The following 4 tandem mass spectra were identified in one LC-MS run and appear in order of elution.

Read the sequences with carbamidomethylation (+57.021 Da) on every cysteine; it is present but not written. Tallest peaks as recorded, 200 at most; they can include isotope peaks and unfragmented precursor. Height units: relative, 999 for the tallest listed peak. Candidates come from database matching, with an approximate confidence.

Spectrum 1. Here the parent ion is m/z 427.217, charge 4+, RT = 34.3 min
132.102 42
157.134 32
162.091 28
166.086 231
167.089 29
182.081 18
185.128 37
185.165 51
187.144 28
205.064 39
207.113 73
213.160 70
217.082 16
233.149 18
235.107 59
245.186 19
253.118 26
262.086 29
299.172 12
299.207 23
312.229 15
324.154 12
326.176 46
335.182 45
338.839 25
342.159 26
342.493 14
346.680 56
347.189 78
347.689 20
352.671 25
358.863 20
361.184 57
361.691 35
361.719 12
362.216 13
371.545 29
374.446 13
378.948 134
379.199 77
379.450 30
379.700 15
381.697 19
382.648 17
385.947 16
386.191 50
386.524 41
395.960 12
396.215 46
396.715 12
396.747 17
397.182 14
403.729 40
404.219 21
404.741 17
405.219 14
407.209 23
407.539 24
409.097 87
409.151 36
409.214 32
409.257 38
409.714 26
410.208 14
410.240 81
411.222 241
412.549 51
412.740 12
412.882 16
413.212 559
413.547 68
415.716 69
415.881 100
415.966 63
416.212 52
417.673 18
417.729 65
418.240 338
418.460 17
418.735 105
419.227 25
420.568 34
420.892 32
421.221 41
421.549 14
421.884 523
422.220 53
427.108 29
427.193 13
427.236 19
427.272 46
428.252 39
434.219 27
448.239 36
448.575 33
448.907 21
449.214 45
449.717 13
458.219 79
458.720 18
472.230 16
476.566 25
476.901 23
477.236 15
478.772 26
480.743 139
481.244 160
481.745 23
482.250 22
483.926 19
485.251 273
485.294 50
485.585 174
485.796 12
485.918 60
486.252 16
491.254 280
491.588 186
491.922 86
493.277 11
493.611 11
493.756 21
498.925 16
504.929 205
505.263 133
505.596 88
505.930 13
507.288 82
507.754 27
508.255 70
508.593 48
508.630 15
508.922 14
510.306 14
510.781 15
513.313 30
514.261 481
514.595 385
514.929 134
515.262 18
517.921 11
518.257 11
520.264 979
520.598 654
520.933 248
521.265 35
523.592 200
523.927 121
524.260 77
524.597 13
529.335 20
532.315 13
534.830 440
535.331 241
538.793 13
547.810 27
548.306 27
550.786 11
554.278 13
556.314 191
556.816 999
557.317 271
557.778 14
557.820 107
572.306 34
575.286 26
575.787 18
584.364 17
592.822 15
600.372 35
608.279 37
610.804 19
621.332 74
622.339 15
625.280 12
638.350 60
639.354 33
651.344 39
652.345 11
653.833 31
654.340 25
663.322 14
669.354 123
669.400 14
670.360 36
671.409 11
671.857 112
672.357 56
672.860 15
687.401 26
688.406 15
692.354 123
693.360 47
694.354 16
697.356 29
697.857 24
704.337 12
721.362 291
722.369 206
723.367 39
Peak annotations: 166.086 is y1 +F | 692.354 is y5 | 346.680 is y5²⁺ | 396.215 is y6²⁺ +V | 592.822 is y10²⁺ | 621.332 is y11²⁺ +G | 671.857 is y12²⁺ +T | 448.239 is y12³⁺ | 491.254 is y13³⁺ +E | 520.264 is y14³⁺ +S | 235.107 is b2 +FS | 458.219 is b9²⁺ | 507.754 is b10²⁺ +V | 338.839 is b10³⁺ | 476.566 is b13³⁺ +PRC | 514.261 is b14³⁺ +I | 449.214 is b9-H2O²⁺ | 207.113 is a2 | 167.089 is y1 isotope | 396.715 is y6²⁺ isotope | 448.575 is y12³⁺ isotope | 448.907 is y12³⁺ 2nd isotope | 449.717 is b9-H2O²⁺ isotope | 458.720 is b9²⁺ isotope | 476.901 is b13³⁺ isotope | 477.236 is b13³⁺ 2nd isotope | 491.588 is y13³⁺ isotope | 491.922 is y13³⁺ 2nd isotope | 514.595 is b14³⁺ isotope | 514.929 is b14³⁺ 2nd isotope | 515.262 is b14³⁺ 3rd isotope | 520.598 is y14³⁺ isotope | 520.933 is y14³⁺ 2nd isotope | 521.265 is y14³⁺ 3rd isotope | 672.357 is y12²⁺ isotope | 672.860 is y12²⁺ 2nd isotope | 693.360 is y5 isotope
Putative peptide: FSETGAGKHVPRCIF [0.95]
Chemical formula: C76H116N22O21S | Share of listed intensity explained: 32% | Observed mass: 1704.839 Da

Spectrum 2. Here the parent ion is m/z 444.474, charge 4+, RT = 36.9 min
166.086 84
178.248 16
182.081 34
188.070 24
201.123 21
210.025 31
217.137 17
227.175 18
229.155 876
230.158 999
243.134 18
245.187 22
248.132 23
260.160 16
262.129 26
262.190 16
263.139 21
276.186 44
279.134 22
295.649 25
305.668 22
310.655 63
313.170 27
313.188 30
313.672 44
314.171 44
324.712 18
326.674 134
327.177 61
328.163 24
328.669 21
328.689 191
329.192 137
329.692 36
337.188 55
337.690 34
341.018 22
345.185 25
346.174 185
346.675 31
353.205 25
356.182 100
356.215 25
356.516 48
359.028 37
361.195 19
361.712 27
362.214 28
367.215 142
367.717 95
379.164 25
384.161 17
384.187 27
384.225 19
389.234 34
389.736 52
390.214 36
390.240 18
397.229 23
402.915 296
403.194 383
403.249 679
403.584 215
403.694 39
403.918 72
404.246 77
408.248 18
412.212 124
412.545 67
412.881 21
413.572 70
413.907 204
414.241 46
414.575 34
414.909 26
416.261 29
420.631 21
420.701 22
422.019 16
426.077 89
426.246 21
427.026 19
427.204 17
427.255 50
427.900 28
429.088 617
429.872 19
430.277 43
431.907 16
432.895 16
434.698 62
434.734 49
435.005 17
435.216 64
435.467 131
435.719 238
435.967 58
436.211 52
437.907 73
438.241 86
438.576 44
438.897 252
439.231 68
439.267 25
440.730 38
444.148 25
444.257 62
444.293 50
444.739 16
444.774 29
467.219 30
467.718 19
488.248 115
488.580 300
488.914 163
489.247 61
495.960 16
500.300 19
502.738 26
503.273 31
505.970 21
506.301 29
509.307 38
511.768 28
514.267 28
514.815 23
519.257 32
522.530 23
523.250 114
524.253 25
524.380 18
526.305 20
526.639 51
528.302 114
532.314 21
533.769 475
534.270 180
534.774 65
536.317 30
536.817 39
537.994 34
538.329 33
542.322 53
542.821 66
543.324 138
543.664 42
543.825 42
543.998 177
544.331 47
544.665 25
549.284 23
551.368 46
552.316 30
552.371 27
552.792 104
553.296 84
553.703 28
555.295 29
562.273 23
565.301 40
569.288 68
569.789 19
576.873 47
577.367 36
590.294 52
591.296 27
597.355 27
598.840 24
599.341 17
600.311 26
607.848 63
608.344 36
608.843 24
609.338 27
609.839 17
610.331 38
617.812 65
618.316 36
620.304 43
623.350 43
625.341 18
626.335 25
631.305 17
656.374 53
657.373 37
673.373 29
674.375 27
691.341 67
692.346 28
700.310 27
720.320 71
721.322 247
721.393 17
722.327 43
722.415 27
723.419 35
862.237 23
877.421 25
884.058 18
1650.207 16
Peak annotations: 182.081 is y1 +Y | 326.674 is y5²⁺ | 384.187 is y6²⁺ +D | 440.730 is y7²⁺ +L | 533.769 is y8²⁺ +W | 356.182 is y8³⁺ | 569.288 is y9²⁺ +A | 617.812 is y10²⁺ +P | 549.284 is y14³⁺ | 412.212 is y14⁴⁺ | 562.273 is b10²⁺ | 523.250 is b5-H2O | 262.129 is b5-H2O²⁺ | 620.304 is b6-H2O | 310.655 is b6-H2O²⁺ | 691.341 is b7-H2O | 346.174 is b7-H2O²⁺ | 877.421 is b8-H2O | 327.177 is y5²⁺ isotope | 346.675 is b7-H2O²⁺ isotope | 356.516 is y8³⁺ isotope | 524.253 is b5-H2O isotope | 534.270 is y8²⁺ isotope | 534.774 is y8²⁺ 2nd isotope | 569.789 is y9²⁺ isotope | 618.316 is y10²⁺ isotope | 692.346 is b7-H2O isotope
Putative peptide: EGKPEPAWLDERGKY [0.99]
Chemical formula: C80H119N21O25 | Share of listed intensity explained: 15% | Observed mass: 1773.867 Da

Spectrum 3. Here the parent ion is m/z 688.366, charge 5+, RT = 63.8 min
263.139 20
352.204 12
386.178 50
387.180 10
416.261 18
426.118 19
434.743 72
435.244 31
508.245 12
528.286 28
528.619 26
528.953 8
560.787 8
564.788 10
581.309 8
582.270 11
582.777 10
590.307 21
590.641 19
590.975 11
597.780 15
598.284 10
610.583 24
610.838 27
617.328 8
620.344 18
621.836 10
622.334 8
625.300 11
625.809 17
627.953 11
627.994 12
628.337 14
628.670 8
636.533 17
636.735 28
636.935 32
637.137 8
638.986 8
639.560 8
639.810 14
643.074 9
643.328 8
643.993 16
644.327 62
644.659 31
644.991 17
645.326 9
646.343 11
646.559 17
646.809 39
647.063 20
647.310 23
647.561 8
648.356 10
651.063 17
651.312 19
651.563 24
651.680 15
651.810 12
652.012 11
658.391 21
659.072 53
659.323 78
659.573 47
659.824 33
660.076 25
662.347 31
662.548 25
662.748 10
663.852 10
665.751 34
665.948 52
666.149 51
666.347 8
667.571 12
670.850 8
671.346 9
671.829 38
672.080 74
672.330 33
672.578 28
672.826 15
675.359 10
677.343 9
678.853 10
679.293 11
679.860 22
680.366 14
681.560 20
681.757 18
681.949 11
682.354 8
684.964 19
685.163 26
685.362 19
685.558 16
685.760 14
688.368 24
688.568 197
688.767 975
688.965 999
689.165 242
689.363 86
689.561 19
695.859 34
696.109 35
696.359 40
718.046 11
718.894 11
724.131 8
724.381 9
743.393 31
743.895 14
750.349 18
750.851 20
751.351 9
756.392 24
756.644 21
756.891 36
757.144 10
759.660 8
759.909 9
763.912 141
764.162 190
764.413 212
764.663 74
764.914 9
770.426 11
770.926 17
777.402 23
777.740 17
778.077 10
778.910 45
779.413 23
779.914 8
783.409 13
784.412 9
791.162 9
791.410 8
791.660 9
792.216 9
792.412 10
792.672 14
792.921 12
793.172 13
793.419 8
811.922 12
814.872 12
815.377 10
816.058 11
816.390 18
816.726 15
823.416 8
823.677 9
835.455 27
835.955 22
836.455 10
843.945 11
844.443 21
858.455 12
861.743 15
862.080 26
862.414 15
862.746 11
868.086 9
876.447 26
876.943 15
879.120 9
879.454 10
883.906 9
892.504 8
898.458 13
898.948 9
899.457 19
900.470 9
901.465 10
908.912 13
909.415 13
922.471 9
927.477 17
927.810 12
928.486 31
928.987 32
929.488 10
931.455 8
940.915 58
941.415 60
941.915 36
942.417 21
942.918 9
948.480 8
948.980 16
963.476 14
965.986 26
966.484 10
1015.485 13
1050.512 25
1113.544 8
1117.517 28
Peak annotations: 416.261 is y3 +RQL | 658.391 is y5 +LE | 743.393 is y13²⁺ | 778.910 is y14²⁺ +A | 835.455 is y15²⁺ +L | 928.486 is y17²⁺ +GE | 662.347 is y18³⁺ +E | 386.178 is b3 +NRD | 927.477 is b9 | 528.286 is b15³⁺ | 590.307 is b17³⁺ +GE | 627.994 is b18³⁺ +L | 651.680 is b19³⁺ +A | 675.359 is b20³⁺ +A | 718.046 is b21³⁺ +Q | 1113.544 is y10-NH3 | 823.416 is b8-NH3 | 718.894 is b14-NH3²⁺ | 783.409 is b15-NH3²⁺ | 811.922 is b16-NH3²⁺ | 876.447 is b17-NH3²⁺ | 684.964 is precursor-NH3⁵⁺ | 688.368 is precursor⁵⁺ | 387.180 is b3 isotope | 528.619 is b15³⁺ isotope | 528.953 is b15³⁺ 2nd isotope | 590.641 is b17³⁺ isotope | 590.975 is b17³⁺ 2nd isotope | 652.012 is b19³⁺ isotope | 685.163 is precursor-NH3⁵⁺ isotope | 685.362 is precursor-NH3⁵⁺ 2nd isotope | 685.558 is precursor-NH3⁵⁺ 3rd isotope | 743.895 is y13²⁺ isotope | 779.413 is y14²⁺ isotope | 779.914 is y14²⁺ 2nd isotope | 835.955 is y15²⁺ isotope | 836.455 is y15²⁺ 2nd isotope | 876.943 is b17-NH3²⁺ isotope | 928.987 is y17²⁺ isotope | 929.488 is y17²⁺ 2nd isotope
Putative peptide: NRDVGAARSRISGLEGELAAQRASNAELERQL [0.90]
Chemical formula: C140H241N51O50 | Share of listed intensity explained: 12% | Observed mass: 3436.794 Da

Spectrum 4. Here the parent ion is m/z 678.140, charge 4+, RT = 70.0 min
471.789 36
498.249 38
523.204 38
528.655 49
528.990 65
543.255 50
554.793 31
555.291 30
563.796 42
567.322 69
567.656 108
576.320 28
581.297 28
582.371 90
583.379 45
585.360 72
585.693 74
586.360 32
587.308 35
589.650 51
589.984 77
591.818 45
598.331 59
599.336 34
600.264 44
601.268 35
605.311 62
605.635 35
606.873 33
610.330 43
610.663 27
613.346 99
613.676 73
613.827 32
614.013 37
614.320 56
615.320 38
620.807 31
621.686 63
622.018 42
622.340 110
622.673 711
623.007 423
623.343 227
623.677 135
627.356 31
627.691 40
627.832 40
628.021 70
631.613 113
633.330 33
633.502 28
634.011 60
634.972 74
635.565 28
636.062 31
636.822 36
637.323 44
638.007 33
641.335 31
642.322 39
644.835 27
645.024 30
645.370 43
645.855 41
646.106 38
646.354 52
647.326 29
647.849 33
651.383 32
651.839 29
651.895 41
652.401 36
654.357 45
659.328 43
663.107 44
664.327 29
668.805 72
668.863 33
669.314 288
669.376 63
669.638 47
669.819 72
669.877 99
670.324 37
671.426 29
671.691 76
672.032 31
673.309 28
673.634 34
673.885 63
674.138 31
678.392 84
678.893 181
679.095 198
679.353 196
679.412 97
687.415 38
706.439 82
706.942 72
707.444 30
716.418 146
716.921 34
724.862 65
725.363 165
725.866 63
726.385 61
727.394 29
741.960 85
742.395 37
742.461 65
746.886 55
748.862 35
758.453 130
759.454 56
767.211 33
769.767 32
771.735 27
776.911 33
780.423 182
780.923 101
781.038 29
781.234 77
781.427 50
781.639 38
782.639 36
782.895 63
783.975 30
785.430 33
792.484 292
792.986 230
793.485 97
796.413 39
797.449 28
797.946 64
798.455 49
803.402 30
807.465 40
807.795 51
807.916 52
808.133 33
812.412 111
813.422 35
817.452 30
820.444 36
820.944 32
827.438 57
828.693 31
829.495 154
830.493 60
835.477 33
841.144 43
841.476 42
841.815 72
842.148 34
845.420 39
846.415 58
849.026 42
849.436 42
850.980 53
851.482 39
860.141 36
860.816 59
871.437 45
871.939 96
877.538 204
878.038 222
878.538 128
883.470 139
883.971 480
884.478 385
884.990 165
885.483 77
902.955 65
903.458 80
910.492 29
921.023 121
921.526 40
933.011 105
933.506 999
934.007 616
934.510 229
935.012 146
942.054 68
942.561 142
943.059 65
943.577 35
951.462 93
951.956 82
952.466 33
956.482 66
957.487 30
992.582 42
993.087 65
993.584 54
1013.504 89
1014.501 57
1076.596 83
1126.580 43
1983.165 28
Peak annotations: 687.415 is y6 | 758.453 is y7 +A | 829.495 is y8 +A | 471.789 is y9²⁺ +I | 606.873 is y12²⁺ +AAK | 706.439 is y14²⁺ +AK | 741.960 is y15²⁺ +A | 792.484 is y16²⁺ +T | 528.655 is y16³⁺ | 849.026 is y17²⁺ +I | 877.538 is y18²⁺ +G | 585.360 is y18³⁺ | 942.054 is y19²⁺ +E | 992.582 is y20²⁺ +T | 598.331 is b5 | 726.385 is b6 +Q | 827.438 is b7 +T | 956.482 is b8 +E | 1013.504 is b9 +G | 1126.580 is b10 +I | 563.796 is b10²⁺ | 614.320 is b11²⁺ +T | 820.444 is b16²⁺ | 627.691 is b18³⁺ +KI | 769.767 is b22³⁺ | 807.465 is b23³⁺ +I | 841.144 is b24³⁺ +T | 783.975 is y16-NH3²⁺ | 581.297 is b5-NH3 | 498.249 is b9-H2O²⁺ | 554.793 is b10-H2O²⁺ | 605.311 is b11-H2O²⁺ | 673.634 is precursor-H2O⁴⁺ | 673.885 is precursor-NH3⁴⁺ | 528.990 is y16³⁺ isotope | 555.291 is b10-H2O²⁺ isotope | 585.693 is y18³⁺ isotope | 599.336 is b5 isotope | 628.021 is b18³⁺ isotope | 674.138 is precursor-NH3⁴⁺ isotope | 706.942 is y14²⁺ isotope | 707.444 is y14²⁺ 2nd isotope | 727.394 is b6 isotope | 742.461 is y15²⁺ isotope | 759.454 is y7 isotope | 792.986 is y16²⁺ isotope | 793.485 is y16²⁺ 2nd isotope | 807.795 is b23³⁺ isotope | 808.133 is b23³⁺ 2nd isotope | 820.944 is b16²⁺ isotope | 830.493 is y8 isotope | 841.476 is b24³⁺ isotope | 841.815 is b24³⁺ 2nd isotope | 842.148 is b24³⁺ 3rd isotope | 878.038 is y18²⁺ isotope | 878.538 is y18²⁺ 2nd isotope | 942.561 is y19²⁺ isotope | 943.059 is y19²⁺ 2nd isotope | 957.487 is b8 isotope | 993.087 is y20²⁺ isotope | 993.584 is y20²⁺ 2nd isotope | 1014.501 is b9 isotope
Putative peptide: ARELQQTEGITAAKAAKIAAQRITGL [0.99]
Chemical formula: C116H205N37O37 | Share of listed intensity explained: 26% | Observed mass: 2708.531 Da

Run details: The specimen is from Chlamydomonas reinhardtii. Protease used: chymotrypsin. Measured on Orbitrap Fusion Lumos (CID).